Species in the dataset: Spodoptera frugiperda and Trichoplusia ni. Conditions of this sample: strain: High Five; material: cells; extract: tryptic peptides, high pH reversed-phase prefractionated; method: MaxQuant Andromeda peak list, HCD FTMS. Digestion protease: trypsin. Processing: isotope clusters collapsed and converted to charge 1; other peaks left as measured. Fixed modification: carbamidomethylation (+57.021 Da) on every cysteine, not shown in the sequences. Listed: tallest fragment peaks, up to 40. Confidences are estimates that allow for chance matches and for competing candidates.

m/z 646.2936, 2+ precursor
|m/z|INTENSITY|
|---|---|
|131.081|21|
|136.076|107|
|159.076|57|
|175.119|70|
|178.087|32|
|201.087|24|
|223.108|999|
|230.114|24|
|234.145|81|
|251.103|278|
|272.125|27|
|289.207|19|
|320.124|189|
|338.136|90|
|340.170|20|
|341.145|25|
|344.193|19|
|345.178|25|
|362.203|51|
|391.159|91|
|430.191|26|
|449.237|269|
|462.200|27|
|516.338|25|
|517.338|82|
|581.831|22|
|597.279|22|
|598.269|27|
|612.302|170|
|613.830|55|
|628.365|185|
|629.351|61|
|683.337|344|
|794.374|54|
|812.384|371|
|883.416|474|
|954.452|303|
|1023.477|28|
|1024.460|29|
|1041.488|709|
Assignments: 234.145: y_2 +SK, 362.203: y_3 +Q, 449.237: y_4 +S, 612.302: y_5 +Y, 683.337: y_6 +A, 812.384: y_7 +E, 883.416: y_8 +A, 954.452: y_9 +A, 1041.488: y_10 +S, 251.103: b_2 +SY, 338.136: b_3 +S, 344.193: y_3-H2O, 345.178: y_3-NH3, 794.374: y_7-H2O, 1023.477: y_10-H2O, 1024.460: y_10-NH3, 320.124: b_3-H2O, 391.159: b_4-H2O, 462.200: b_5-H2O, 223.108: a_2, 131.081: SA-CO internal, 159.076: SA internal, 201.087: AE internal, 230.114: SAA internal, 272.125: AAE internal, 136.076: imm. Y
First choice: SYSAAEAYSQSK
P(correct): 99%
Other candidates: none in contention
PTMs: none | Molecular formula: C55H82N14O22 | Calculated mass: 1290.5728 Da | Precursor error: -0.1 ppm | Share of listed intensity explained: 88% | Bond coverage: 9 of 11 | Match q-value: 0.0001 | Neutral mass: 1290.573 Da | Order not shown by the fragments: S1-Y2, S11-K12